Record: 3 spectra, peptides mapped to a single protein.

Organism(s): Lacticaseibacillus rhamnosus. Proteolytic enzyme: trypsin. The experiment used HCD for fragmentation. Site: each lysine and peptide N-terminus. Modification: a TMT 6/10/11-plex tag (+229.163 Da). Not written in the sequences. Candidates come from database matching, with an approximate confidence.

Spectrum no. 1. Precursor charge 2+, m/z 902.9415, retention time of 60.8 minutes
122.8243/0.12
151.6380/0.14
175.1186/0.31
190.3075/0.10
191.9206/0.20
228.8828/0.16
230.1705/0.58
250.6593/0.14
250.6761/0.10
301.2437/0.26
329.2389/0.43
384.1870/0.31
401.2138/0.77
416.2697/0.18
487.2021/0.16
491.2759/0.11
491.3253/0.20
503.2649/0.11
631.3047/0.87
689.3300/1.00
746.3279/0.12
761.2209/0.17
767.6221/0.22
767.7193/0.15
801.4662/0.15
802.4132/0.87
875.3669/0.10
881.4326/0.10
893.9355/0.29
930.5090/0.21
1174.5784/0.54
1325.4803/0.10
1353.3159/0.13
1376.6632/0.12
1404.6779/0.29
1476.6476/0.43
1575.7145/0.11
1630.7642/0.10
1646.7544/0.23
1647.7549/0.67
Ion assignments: y1 +R 175.1186; y3 +PE 401.2138; y5 +TE 631.3047; y6 +D 746.3279; y7 +E 875.3669; y13 1476.6476; b1 +V 329.2389; b2 +S 416.2697; b6 801.4662; b7 +E 930.5090; b9 +ED 1174.5784; b11 +TE 1404.6779; b13 +PE 1630.7642; y3-NH3 384.1870; a1 301.2437; precursor-H2O^2 893.9355; internal LEED 487.2021; intact tag 230.1705
Putative IDs:
#1 VSSQGLEEDTEPER (confidence 99%)

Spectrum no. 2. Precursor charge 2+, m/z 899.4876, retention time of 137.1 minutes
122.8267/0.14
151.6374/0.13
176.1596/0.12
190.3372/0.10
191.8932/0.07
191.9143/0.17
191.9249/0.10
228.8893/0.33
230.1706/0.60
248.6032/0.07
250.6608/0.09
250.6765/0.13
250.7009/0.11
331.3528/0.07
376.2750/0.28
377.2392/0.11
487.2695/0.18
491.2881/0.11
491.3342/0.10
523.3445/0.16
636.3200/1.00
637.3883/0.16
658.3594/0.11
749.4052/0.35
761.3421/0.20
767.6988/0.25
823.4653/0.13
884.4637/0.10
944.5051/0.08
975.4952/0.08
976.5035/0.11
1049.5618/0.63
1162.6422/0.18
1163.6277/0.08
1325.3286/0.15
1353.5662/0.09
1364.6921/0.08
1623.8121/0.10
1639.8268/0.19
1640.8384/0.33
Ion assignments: y1 +K 376.2750; y2 +F 523.3445; y3 +N 637.3883; y4 +W 823.4653; y6 +PE 1049.5618; y7 +I 1162.6422; y9 +SD 1364.6921; b1 +F 377.2392; b4 +GSD 636.3200; b5 +I 749.4052; b7 +PE 975.4952; intact tag 230.1706
Putative IDs:
#1 FGSDIPEWNFK (confidence 99%)

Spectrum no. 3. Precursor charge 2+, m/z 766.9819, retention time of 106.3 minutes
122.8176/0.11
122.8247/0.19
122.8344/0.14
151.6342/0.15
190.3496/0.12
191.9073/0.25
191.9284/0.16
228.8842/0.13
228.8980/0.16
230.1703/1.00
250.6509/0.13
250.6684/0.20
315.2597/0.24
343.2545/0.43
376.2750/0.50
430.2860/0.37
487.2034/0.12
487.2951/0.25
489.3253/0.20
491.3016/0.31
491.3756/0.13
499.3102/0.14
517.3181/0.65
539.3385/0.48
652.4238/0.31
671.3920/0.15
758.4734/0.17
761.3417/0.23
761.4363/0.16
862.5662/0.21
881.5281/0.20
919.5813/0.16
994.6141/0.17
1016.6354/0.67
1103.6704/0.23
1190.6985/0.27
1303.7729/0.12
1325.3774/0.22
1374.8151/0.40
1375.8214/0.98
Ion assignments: y1 +K 376.2750; y2 +Y 539.3385; y3 +I 652.4238; y5 +PI 862.5662; y6 +G 919.5813; y7 +P 1016.6354; y8 +S 1103.6704; y9 +S 1190.6985; b1 +L 343.2545; b2 +S 430.2860; b3 +S 517.3181; b5 +PG 671.3920; b7 +PI 881.5281; b8 +I 994.6141; b3-H2O 499.3102; a1 315.2597; a3 489.3253; internal PIIY 487.2951; intact tag 230.1703
Putative IDs:
#1 LSSPGPIIYK (confidence 99%)

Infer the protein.
Putative glycosyltransferase (epsC, Q9FDJ5).

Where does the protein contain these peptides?
FGSDIPEWNFK (35-45), LSSPGPIIYK (282-291), VSSQGLEEDTEPER (437-450).

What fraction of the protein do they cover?
They account for 35 of the protein's 466 residues (8%).